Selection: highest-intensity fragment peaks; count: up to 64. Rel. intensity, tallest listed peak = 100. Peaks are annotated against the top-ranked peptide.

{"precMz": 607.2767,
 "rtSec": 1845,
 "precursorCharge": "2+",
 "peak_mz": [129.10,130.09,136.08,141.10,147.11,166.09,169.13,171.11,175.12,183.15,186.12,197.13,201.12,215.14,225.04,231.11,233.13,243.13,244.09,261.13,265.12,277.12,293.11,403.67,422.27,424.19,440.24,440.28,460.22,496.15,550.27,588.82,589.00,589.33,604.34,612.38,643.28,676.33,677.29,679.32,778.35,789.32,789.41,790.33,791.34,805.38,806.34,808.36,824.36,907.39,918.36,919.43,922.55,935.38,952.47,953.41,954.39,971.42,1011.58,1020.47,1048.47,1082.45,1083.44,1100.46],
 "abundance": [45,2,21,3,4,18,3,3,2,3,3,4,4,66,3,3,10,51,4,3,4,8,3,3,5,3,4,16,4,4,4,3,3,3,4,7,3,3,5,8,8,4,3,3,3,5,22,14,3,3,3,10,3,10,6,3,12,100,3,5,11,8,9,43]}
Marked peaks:
- y(1) +F, 166.09
- y(5), 679.32
- y(6) +E, 808.36
- y(7) +Y, 971.42
- y(8) +E, 1100.46
- b(2) +IE, 243.13
- b(6), 805.38
- b(7) +N, 919.43
- b(7)++, 460.22
- b(8) +E, 1048.47
- y(2)-H2O, 277.12
- y(6)-NH3, 791.34
- y(7)-H2O, 953.41
- y(7)-NH3, 954.39
- y(8)-H2O, 1082.45
- y(8)-NH3, 1083.44
- a(2), 215.14
- a(8), 1020.47
- NE internal, 244.09
- EY-CO internal, 265.12
- EY internal, 293.11
- imm(Y), 136.08
Best candidate: IEYERNNEF (almost certain)
PTMs: none | Precursor mass error: -1.9 ppm | Intensity explained: 64% | Bonds covered: 7 of 8 | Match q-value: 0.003 | Protein: Cyclic GMP-AMP synthase (CGAS, Q8N884) | Species: Homo sapiens | Neutral mass: 1212.539 Da

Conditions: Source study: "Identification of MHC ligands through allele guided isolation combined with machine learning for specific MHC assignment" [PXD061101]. The sample was obtained from Homo sapiens. Sample details: strain: LP-1; material: cell line MHC class I immunopeptides; extract: sequential acetonitrile elution (mix). No enzymatic digestion preceded the measurement of these peptides. The peptide ions were fragmented by HCD; the mass spectrometer was Q Exactive.